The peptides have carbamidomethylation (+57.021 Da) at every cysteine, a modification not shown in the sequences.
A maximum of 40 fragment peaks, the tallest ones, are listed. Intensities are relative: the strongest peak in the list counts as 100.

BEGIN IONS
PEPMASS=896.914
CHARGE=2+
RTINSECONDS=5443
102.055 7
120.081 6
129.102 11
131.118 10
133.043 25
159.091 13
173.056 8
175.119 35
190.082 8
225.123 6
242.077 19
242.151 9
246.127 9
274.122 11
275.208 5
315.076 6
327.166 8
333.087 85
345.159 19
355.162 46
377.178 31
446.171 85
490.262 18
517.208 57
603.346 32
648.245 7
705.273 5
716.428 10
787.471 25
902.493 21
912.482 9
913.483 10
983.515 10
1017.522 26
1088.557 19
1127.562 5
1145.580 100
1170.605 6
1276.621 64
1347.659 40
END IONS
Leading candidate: (carb)-ECLAMGADDAILLSDR [good]
PTMs: carbamylation on the N-terminus
Intensity explained: 81%
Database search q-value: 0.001
Protein: Electron transfer flavoprotein small subunit (etfB1, Q188I4)
Organism: Clostridioides difficile
Neutral mass: 1791.813 Da
Order taken from the database: S14-D15
Identified fragments: 102.055 Imm-E, 133.043 Imm-C(cam), 173.056 b1, 175.119 y1, 246.127 int CL-CO, 274.122 int CL, 315.076 b2-H2O, 333.087 b2, 345.159 int CLA, 377.178 y3, 446.171 b3, 490.262 y4, 517.208 b4, 603.346 y5, 648.245 b5, 705.273 b6, 716.428 y6, 787.471 y7, 902.493 y8, 1017.522 y9, 1088.557 y10, 1127.562 y11-H2O, 1145.580 y11, 1276.621 y12, 1347.659 y13

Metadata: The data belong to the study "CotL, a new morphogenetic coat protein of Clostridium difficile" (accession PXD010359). Sample origin: Clostridioides difficile 630. Proteolytic enzyme: trypsin. Spectra from Q Exactive HF, fragmentation method HCD.